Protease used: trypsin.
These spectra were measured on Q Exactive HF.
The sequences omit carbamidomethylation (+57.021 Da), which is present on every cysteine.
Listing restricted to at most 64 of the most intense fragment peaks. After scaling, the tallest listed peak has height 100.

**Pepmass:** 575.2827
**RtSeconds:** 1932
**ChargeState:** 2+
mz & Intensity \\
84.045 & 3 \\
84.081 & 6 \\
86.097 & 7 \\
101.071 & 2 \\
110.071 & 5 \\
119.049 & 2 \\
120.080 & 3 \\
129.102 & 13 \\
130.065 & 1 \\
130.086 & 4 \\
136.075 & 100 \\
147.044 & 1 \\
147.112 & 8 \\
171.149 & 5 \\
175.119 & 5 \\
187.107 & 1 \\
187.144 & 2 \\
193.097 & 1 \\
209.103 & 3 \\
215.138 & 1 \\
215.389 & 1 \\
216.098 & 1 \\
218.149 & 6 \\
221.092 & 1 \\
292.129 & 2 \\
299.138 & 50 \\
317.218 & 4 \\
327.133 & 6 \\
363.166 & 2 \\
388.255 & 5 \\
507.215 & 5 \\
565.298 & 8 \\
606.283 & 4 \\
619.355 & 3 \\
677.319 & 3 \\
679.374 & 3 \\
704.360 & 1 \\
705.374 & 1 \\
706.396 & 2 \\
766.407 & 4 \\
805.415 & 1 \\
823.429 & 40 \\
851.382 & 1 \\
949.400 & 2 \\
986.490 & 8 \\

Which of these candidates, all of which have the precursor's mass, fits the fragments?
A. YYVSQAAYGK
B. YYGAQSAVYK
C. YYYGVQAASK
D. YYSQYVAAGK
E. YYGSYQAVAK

The answer is E.

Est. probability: 99%
Fragment annotation: Imm-Q-NH3 = 84.045, Imm-K-NH3 = 84.081, Imm-Q = 101.071, y1-H2O+ = 129.102, y1-NH3+ = 130.086, Imm-Y = 136.075, y1+ = 147.112, int. YG-CO = 193.097, y2+ = 218.149, int. YG = 221.092, int. YQ = 292.129, a2+ = 299.138, y3+ = 317.218, b2+ = 327.133, int. YQA = 363.166, y4+ = 388.255, y6+ = 679.374, y7+ = 766.407, y8-H2O+ = 805.415, y8+ = 823.429, y9+ = 986.490